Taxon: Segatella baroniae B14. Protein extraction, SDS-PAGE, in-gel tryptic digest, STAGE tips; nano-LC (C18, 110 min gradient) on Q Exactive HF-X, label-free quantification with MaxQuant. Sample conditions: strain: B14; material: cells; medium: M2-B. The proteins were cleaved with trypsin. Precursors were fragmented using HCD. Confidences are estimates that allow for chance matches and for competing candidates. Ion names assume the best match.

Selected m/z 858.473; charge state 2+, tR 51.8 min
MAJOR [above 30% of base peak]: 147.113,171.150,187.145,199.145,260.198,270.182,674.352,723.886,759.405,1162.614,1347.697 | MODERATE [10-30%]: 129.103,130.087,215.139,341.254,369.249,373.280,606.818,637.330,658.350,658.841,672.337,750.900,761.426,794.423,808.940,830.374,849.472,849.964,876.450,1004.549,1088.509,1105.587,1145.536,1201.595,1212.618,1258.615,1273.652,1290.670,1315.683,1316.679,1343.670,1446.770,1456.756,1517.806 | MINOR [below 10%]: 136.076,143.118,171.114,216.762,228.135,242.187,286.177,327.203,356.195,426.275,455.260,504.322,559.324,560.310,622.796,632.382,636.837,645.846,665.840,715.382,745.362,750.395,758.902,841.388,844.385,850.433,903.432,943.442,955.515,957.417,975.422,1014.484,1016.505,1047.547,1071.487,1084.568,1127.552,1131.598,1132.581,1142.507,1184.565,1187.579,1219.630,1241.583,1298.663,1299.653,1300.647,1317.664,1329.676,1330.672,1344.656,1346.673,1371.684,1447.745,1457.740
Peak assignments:
129.103 y_1-H2O+
130.087 y_1-NH3+
143.118 internal VA-CO
147.113 y_1+
171.114 internal VA
171.150 a_2+
199.145 b_2+
228.135 internal AVG
242.187 a_3+
260.198 y_2+
270.182 b_3+
327.203 internal VAVG
341.254 a_4+
356.195 internal AVGQ
369.249 b_4+
373.280 y_3+
426.275 b_5+
504.322 y_4+
606.818 b_12++
632.382 y_5+
636.837 y_11-H2O++
637.330 y_11-NH3++
645.846 y_11++
665.840 y_12-NH3++
672.337 b_13++
674.352 y_12++
715.382 y_13-NH3++
723.886 y_13++
750.395 y_14-H2O++
750.900 y_14-NH3++
759.405 y_14++
761.426 y_6+
808.940 y_15++
849.472 precursor-H2O++
849.964 precursor-NH3++
876.450 y_7+
955.515 b_10+
1004.549 y_8+
1084.568 b_11+
1105.587 y_9+
1162.614 y_10+
1212.618 b_12+
1273.652 y_11-NH3+
1290.670 y_11+
1329.676 y_12-H2O+
1330.672 y_12-NH3+
1343.670 b_13+
1347.697 y_12+
1446.770 y_13+
1456.756 b_14+
1517.806 y_14+
ID: VVAVGQGTKDEQMILK
ID confidence: very high
Alternatives: n/a
Modified residues: none
Chemical formula: C74H130N20O24S
Protein match: Co-chaperonin GroES (groS, D8DZI5)
Position in protein: 39-54
Observed mass: 1714.931 Da
Probable co-eluting peptide: TIANPSTEQTLLQNGK (2+), giving b_2+ 215.139, b_3+ 286.177, y_5+ 559.324, y_10+ 1131.598, y_12+ 1315.683